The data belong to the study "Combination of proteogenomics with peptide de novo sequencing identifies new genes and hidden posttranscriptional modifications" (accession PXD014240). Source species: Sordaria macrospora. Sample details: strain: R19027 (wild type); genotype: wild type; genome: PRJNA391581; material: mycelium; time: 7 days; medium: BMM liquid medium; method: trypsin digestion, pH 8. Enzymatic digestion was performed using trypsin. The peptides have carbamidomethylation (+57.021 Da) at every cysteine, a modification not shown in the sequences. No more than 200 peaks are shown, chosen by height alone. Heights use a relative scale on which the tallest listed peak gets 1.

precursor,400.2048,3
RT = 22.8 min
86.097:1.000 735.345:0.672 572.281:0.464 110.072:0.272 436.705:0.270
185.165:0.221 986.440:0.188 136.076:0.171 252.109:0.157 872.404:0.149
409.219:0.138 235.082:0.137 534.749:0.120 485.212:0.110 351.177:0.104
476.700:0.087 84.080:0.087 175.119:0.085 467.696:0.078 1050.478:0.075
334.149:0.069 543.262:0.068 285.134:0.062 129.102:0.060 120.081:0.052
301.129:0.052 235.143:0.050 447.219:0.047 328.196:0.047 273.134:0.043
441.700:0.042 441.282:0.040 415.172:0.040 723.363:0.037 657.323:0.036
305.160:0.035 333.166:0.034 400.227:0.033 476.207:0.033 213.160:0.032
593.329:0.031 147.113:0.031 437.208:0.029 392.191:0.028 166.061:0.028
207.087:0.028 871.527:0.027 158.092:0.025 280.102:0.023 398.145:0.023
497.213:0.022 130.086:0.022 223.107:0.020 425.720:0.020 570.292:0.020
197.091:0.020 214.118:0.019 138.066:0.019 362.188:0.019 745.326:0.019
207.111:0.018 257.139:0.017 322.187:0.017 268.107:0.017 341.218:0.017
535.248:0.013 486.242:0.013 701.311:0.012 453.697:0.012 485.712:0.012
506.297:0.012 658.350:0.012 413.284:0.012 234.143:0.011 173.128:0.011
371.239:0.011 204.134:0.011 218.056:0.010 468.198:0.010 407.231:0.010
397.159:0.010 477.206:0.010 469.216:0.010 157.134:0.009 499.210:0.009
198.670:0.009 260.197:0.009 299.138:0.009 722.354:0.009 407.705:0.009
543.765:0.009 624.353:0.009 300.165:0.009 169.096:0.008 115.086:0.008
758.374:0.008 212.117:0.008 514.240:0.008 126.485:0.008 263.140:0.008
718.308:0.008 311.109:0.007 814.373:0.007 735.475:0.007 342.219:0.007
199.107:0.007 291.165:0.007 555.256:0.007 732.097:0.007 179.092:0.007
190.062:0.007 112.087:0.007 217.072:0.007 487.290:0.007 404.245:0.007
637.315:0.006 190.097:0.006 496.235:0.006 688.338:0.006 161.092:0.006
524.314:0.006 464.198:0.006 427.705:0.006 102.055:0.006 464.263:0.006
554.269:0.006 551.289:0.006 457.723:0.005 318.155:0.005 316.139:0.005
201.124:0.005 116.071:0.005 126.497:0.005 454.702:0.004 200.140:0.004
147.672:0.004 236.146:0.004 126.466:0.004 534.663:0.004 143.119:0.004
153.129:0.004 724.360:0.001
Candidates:
1. IVNHYYSFR: 0.99
Modifications: none; Theoretical neutral mass: 1197.5931 Da; Precursor mass error: -0.4 ppm; Matched intensity: 70%; Bond coverage: 8 of 8; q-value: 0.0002; Protein: UDP-N-acetylglucosamine diphosphorylase (SMACR_12608, A0A8S9A7S6); Residues: 339-347; Order not shown by the fragments: none
Annotated peaks: 86.097 imm. L/I, 110.072 imm. H, 112.087 imm. R-NH3, 120.081 imm. F, 136.076 imm. Y, 158.092 y1-NH3, 175.119 y1, 185.165 a2, 213.160 b2, 214.118 internal-VN, 252.109 internal-NH, 273.134 internal-HY-CO, 301.129 internal-HY, 305.160 y2-NH3, 322.187 y2, 351.177 internal-VNH, 392.191 y3-NH3, 409.219 y3, 415.172 internal-NHY, 436.705 y6++, 437.208 y6++ isotope, 464.263 b4, 485.212 y7-NH3++, 485.712 y7-NH3++ isotope, 514.240 internal-VNHY, 534.749 y8-NH3++, 535.248 y8-NH3++ isotope, 543.262 y8++, 543.765 y8++ isotope, 554.269 y4-H2O, 555.256 y4-NH3, 572.281 y4, 735.345 y5, 872.404 y6, 986.440 y7